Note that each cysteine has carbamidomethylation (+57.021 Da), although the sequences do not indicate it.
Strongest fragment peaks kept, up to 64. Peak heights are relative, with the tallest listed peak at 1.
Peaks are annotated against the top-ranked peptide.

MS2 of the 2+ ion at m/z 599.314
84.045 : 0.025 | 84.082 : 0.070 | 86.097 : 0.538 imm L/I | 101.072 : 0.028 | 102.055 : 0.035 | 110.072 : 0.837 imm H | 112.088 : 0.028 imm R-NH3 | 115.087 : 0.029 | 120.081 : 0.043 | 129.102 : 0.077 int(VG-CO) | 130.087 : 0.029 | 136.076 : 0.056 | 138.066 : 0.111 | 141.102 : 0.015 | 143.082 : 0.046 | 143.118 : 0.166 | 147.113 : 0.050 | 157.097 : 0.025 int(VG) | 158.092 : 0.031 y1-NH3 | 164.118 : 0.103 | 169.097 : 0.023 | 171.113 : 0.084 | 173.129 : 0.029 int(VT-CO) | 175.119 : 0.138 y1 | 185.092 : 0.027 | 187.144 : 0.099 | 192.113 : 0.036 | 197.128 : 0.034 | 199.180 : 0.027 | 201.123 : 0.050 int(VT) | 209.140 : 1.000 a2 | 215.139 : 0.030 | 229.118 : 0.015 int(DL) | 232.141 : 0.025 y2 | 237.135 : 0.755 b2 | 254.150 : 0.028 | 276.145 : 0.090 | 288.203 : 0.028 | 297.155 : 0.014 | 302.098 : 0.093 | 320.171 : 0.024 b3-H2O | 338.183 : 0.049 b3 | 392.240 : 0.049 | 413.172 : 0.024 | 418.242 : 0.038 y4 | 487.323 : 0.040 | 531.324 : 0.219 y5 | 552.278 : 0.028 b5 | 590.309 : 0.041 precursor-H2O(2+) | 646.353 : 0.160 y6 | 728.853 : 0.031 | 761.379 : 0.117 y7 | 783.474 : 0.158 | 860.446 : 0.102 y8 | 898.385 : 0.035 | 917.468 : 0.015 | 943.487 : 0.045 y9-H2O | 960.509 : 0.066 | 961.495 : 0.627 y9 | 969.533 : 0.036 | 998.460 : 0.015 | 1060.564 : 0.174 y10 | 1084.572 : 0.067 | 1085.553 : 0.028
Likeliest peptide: HVTVN[+0.9840]DLSVGR
ID confidence: 99%
Close rivals: none close
Modified residues: deamidation on N5
Chemical formula: C50H84N16O18
Calculated monoisotopic mass: 1196.6150 Da
Cleavages seen: 9 of 10
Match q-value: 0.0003
Protein: Alkyl hydroperoxide reductase C (ahpC, Q1DC07)
Position in protein: 137-147
Observed mass: 1196.613 Da

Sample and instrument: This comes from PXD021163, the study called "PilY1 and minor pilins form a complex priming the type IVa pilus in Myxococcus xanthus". Taxonomy: Myxococcus xanthus DK 1622. Experimental condition: strain: DK1622 derivative. The digest was prepared with trypsin. MS instrument: Q Exactive.